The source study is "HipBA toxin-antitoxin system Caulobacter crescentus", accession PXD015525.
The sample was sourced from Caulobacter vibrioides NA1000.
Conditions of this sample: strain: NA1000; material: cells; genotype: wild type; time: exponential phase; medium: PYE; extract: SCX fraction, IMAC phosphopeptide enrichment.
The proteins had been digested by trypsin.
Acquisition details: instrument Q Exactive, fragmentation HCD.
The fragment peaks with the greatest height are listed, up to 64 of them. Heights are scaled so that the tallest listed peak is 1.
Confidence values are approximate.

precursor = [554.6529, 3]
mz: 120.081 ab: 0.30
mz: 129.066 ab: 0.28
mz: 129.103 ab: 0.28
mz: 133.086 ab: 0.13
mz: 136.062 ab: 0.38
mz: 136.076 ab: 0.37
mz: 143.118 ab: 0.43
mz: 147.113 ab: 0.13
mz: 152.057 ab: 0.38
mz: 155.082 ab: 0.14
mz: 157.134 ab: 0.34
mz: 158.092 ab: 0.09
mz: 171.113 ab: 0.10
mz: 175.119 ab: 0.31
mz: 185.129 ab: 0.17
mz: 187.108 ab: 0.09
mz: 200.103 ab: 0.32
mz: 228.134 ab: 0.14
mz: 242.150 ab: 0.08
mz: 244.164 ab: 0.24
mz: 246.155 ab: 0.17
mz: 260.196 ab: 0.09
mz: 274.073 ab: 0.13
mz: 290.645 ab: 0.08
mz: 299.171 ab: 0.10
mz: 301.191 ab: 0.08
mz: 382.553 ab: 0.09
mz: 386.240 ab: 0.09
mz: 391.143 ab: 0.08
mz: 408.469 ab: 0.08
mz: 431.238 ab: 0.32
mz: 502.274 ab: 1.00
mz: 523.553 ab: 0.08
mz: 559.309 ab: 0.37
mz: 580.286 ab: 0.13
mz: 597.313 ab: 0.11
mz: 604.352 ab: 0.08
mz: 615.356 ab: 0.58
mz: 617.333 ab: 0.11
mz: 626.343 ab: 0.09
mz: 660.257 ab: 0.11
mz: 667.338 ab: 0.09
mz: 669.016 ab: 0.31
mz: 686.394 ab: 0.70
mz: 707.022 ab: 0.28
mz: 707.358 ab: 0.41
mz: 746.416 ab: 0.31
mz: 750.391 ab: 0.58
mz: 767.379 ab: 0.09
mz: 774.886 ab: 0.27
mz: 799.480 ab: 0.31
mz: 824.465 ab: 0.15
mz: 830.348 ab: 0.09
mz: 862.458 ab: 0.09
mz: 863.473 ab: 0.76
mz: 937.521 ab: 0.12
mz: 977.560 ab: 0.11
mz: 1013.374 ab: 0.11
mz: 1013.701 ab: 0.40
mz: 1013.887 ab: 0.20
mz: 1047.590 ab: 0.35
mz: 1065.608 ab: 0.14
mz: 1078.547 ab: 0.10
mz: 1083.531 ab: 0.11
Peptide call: GLPRPNDLLALAQQR (confidence 99%)
Backbone bonds with an ion: 8 of 14
Source protein: Exodeoxyribonuclease 7 large subunit (xseA, B8GYM1)
Location: 311-325
Organism: Caulobacter vibrioides
Precursor neutral mass: 1660.937 Da
Order not fixed by the main ion series: G1-L2, P3-D7
Matched peaks: 175.119 (y1); 431.238 (y3); 502.274 (y4); 615.356 (y5); 686.394 (y6); 799.480 (y7); 746.416 (y13^2+); 171.113 (b2); 750.391 (b7); 863.473 (b8); 1047.590 (b10); 158.092 (y1-NH3); 143.118 (a2); 580.286 (internal-PRPND)